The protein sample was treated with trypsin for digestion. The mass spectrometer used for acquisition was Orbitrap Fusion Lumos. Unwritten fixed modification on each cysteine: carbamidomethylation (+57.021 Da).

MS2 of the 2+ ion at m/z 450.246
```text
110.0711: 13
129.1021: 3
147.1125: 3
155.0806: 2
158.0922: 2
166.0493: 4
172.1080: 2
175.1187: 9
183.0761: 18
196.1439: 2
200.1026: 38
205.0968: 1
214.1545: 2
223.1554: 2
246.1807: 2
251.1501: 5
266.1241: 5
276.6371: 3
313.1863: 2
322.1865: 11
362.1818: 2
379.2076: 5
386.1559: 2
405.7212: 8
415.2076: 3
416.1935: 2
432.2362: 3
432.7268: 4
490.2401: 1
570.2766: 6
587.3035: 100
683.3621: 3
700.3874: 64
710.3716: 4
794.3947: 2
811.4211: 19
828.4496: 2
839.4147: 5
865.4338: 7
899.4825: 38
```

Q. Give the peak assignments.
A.
175.1187  y1
322.1865  y2
587.3035  y4
700.3874  y5
828.4496  y6
200.1026  b2
313.1863  b3
158.0922  y1-NH3
570.2766  y4-NH3
683.3621  y5-NH3
811.4211  y6-NH3
183.0761  b2-NH3
432.2362  b4-H2O
172.1080  a2
899.4825  precursor
223.1554  int(IH-CO)
251.1501  int(IH)
266.1241  int(HQ)
379.2076  int(QIH)
110.0711  imm. H

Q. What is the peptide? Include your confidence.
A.
1. AQIHQFR 99%